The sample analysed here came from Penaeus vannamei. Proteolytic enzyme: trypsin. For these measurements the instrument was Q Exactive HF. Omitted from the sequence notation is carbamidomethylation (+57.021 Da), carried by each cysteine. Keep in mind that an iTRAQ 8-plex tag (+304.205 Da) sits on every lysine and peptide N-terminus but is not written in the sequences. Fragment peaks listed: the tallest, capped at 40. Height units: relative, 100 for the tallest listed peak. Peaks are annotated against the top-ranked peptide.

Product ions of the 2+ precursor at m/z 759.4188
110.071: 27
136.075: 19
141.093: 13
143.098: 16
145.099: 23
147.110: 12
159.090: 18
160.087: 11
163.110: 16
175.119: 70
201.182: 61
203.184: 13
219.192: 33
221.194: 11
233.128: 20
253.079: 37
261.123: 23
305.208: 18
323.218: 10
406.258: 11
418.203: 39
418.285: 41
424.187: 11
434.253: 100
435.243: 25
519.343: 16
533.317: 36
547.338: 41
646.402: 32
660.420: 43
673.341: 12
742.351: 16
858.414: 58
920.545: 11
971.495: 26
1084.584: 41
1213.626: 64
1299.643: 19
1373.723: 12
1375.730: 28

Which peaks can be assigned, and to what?
136.075 Imm-Y
175.119 y1
233.128 int(PY-28)
261.123 int(PY)
406.258 a1
418.203 y3-17
424.187 int(PYY)
434.253 b1
519.343 a2
547.338 b2
660.420 b3
858.414 y6
920.545 b5
971.495 y7
1084.584 y8

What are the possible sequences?
EILPYYPYR [99%]

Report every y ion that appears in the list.
y1, y6, y7 and y8.

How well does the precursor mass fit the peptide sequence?
The m/z calculates to 759.4189, so the error is -0.1 ppm.

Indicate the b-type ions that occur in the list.
b1, b2, b3 and b5.

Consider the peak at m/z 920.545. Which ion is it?
Peak at m/z 920.545, assigned b5: the first 5 residues (EILPY), charge 1+.